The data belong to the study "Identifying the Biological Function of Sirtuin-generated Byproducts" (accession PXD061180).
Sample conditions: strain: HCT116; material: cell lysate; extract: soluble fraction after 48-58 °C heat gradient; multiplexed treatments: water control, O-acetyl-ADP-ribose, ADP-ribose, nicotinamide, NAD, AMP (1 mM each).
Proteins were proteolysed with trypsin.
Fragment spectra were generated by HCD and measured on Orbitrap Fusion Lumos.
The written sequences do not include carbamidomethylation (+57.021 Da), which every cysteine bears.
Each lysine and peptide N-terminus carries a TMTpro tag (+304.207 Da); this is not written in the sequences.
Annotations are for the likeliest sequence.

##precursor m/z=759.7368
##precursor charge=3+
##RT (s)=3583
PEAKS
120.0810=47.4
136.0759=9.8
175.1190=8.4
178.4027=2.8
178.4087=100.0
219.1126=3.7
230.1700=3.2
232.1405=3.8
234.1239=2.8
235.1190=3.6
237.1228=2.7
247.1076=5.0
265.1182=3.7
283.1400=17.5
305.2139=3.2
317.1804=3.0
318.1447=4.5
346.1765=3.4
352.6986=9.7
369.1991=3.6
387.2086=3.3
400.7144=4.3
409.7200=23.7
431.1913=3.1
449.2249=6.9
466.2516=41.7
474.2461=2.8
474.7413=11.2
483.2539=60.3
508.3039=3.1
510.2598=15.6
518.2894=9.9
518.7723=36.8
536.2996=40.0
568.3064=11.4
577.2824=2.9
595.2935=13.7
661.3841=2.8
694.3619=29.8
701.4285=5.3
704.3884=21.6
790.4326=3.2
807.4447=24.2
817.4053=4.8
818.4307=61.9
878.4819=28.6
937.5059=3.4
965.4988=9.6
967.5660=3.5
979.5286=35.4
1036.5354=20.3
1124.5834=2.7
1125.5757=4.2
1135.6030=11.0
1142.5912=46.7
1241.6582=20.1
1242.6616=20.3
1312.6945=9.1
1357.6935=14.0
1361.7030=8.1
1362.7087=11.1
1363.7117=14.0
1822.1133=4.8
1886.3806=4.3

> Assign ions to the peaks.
{"175.1190": "y1+", "232.1405": "y2+", "369.1991": "y3+", "466.2516": "y4+", "595.2935": "y5+", "694.3619": "y6+", "807.4447": "y7+", "878.4819": "y8+", "979.5286": "y9+", "1142.5912": "y10+", "1241.6582": "y11+", "1312.6945": "y12+", "536.2996": "b3+", "704.3884": "b5+", "818.4307": "b6+", "965.4988": "b7+", "1036.5354": "b8+", "1135.6030": "b9+", "449.2249": "y4-NH3+", "577.2824": "y5-H2O+", "1124.5834": "y10-H2O+", "1125.5757": "y10-NH3+", "518.2894": "b3-H2O+", "508.3039": "a3+", "790.4326": "a6+", "937.5059": "a7+", "219.1126": "internal FA", "235.1190": "internal PH", "237.1228": "internal YT-CO", "247.1076": "internal YT-H2O", "265.1182": "internal YT", "283.1400": "internal PAN", "120.0810": "immonium F", "136.0759": "immonium Y", "305.2139": "intact tag", "1242.6616": "y11+ isotope"}

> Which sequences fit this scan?
SGSPANFAVYTALVEPHGR
Confidence: very strong, 99%

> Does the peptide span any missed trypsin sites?
The peptide contains none.

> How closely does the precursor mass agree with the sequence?
Expected m/z 759.7364; deviation +0.5 ppm.

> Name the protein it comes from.
Serine hydroxymethyltransferase, cytosolic (SHMT1, P34896), residues 119 to 137.

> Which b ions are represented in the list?
b3, b5, b6, b7, b8 and b9.